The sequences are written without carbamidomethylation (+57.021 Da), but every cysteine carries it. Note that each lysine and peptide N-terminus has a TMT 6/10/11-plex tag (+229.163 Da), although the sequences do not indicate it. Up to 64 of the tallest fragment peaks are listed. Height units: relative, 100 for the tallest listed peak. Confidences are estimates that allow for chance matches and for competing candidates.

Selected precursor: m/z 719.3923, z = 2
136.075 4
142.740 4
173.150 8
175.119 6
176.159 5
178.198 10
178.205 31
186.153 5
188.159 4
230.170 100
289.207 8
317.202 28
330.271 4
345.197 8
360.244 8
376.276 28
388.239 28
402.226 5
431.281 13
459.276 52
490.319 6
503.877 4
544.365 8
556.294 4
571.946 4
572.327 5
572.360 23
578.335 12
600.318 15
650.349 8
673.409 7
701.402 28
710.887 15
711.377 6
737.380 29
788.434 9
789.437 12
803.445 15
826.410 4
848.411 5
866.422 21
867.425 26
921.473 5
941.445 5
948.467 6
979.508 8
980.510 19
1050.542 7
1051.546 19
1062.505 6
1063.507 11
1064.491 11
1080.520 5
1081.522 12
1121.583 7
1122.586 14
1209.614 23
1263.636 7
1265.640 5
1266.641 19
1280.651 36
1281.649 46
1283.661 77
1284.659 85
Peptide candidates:
1) SAAIESCNK (confidence 99%)
Modifications: only the fixed ones | Observed mass: 1436.770 Da | Termini: one end was not made by the enzyme
Peak labels: [(230.170, "tag ion"), (459.276, "b3+"), (737.380, "y4+"), (701.402, "b5+"), (317.202, "b1+"), (376.276, "y1+"), (388.239, "b2+"), (572.360, "b4+"), (866.422, "y5+"), (431.281, "a3+"), (788.434, "b6+"), (544.365, "a4+"), (289.207, "a1+"), (360.244, "a2+"), (979.508, "y6+"), (650.349, "y3+"), (673.409, "a5+"), (1121.583, "y8+"), (1050.542, "y7+"), (948.467, "b7+"), (1062.505, "b8+"), (490.319, "y2+"), (848.411, "y5-H2O+")]

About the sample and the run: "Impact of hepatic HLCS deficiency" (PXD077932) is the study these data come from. The sample was sourced from Mus musculus. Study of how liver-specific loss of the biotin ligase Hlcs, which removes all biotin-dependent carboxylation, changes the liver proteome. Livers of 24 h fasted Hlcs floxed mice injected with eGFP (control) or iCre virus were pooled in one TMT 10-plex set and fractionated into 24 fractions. Enzyme: trypsin. Instrument: Orbitrap Fusion Lumos; fragmentation: HCD.